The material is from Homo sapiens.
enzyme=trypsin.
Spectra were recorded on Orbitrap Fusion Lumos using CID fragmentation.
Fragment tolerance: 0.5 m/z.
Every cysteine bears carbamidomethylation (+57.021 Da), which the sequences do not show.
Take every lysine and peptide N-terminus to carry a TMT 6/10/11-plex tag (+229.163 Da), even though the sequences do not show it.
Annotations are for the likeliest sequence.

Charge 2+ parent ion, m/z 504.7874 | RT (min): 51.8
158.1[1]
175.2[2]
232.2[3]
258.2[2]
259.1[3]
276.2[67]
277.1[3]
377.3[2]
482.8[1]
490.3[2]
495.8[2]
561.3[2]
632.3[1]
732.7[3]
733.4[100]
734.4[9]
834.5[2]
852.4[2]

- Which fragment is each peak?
  158.1 → y1-NH3
175.2 → y1
258.2 → y2-H2O
259.1 → y2-NH3
276.2 → y2
377.3 → b1
490.3 → b2
733.4 → b5
734.4 → b5 M+1
834.5 → b6

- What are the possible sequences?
  FLAGDTR
ID confidence: near certain